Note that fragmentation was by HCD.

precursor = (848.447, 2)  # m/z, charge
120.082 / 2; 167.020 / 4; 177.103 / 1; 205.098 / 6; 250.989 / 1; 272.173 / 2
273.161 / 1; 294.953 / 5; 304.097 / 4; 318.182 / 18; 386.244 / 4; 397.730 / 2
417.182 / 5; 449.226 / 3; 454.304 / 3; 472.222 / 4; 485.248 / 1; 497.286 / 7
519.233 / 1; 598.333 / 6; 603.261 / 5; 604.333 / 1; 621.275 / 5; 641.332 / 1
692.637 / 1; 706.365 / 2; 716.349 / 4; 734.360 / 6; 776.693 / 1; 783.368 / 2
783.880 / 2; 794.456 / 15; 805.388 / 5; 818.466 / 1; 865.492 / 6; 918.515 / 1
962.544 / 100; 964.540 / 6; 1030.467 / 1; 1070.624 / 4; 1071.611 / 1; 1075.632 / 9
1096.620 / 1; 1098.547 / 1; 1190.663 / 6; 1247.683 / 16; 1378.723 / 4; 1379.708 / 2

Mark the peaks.
272.173 y2, 497.286 y4, 598.333 y5, 794.456 y7, 865.492 y8, 962.544 y9, 1075.632 y10, 1190.663 y11, 1247.683 y12, 1378.723 y13, 205.098 b2, 318.182 b3, 449.226 b4, 621.275 b6, 734.360 b7, 603.261 b6-H2O, 716.349 b7-H2O, 177.103 a2, 706.365 a7, 304.097 int(MGD), 417.182 int(LMGD), 120.082 imm. F

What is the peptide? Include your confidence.
GFLMGDLPAPVTPQPR
Probability correct: 99%

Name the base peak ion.
At m/z 962.544 the ion is y9, which denotes the last 9 residues (PAPVTPQPR), charge 1+.

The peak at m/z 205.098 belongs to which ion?
Peak m/z 205.098 -> b2: the first 2 residues (GF), charge 1+.

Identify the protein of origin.
Nucleoporin NUP35 (NUP35, Q8NFH5), residues 37 to 52.